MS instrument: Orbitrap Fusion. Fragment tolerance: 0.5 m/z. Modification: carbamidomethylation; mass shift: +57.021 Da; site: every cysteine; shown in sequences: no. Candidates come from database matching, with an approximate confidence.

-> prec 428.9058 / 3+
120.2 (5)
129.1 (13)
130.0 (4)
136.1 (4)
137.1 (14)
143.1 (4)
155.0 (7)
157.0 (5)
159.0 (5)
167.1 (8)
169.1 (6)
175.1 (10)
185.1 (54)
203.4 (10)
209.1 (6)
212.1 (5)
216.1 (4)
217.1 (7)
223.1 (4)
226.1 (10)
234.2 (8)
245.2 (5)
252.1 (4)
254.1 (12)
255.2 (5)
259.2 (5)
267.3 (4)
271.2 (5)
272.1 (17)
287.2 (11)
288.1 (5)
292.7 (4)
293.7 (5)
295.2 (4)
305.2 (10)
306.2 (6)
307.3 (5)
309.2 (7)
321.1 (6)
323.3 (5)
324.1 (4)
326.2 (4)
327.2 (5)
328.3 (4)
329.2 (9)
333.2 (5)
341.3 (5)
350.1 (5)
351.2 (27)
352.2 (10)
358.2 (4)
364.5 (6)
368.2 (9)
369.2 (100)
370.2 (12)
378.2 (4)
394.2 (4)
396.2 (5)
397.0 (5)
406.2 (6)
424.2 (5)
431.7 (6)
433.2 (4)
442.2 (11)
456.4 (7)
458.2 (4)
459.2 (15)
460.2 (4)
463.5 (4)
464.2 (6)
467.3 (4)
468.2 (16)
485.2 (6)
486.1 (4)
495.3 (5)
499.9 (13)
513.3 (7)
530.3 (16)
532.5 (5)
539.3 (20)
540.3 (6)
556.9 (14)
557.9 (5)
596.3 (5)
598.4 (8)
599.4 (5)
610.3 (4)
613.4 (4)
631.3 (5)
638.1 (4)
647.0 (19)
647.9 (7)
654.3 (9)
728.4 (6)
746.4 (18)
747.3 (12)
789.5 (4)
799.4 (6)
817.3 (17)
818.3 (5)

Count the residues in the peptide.
Residue count: 13.

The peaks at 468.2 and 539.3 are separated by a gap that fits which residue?
The spacing of 71.1 matches alanine (A), whose residue mass is 71.0.

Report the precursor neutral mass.
Subtract 1.00728 from the m/z and multiply the result by 3: 1283.696 Da.

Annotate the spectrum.
167.1 y1-H2O, 185.1 y1, 216.1 b2-H2O, 234.2 b2, 254.1 y2-H2O, 272.1 y2, 287.2 b3-H2O, 305.2 b3, 351.2 y3-H2O, 369.2 y3, 370.2 y3 isotope, 442.2 y9^2 or b5-NH3, 459.2 b5, 460.2 b5 isotope, 468.2 y4, 530.3 b6, 539.3 y5, 540.3 y5 isotope, 631.3 b7, 654.3 y6, 746.4 b8, 817.3 b9, 818.3 b9 isotope

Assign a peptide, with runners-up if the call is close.
1. K(+8)PAPGATDAVPSR(+10) [confident]

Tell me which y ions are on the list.
y1, y2, y3, y4, y5 and y6.

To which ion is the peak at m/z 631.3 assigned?
The identity of the m/z 631.3 peak is b7: the first 7 residues (KPAPGAT), charge 1+.

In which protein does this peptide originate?
RNA polymerase II elongation factor ELL (ELL, P55199), residues 164 to 176.